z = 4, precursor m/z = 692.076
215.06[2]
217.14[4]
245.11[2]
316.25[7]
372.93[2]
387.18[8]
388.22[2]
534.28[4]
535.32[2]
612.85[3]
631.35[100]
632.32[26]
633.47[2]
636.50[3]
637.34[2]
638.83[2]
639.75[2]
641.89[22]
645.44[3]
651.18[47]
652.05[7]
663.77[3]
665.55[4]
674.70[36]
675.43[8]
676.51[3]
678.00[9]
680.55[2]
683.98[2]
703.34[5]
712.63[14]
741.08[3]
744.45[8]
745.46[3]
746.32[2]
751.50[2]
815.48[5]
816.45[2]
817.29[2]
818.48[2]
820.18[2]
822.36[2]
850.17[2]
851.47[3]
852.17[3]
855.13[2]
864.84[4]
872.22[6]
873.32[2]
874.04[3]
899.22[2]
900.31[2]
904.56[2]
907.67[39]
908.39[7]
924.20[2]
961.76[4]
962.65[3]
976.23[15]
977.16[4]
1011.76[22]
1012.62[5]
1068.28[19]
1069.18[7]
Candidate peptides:
- DVVNELPNPWYDYVAHALPFPDR plus a potassium ion in place of a proton (+37.956 Da), site not determined [uncertain]
Interpreted peaks:
387.18: y3
534.28: y4
631.35: y5
316.25: y5++
744.45: y6
815.48: y7
907.67: b15++
976.23: b16++
1011.76: b17++
1068.28: b18++
388.22: y3 isotope
632.32: y5 isotope
745.46: y6 isotope
816.45: y7 isotope

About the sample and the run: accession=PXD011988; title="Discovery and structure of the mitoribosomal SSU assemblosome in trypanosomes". The sample material stems from Trypanosoma brucei brucei TREU927. Digestion was done with trypsin. The mass spectrometer used for acquisition was LTQ Orbitrap Elite. Fragment m/z values are accurate only to about 0.5.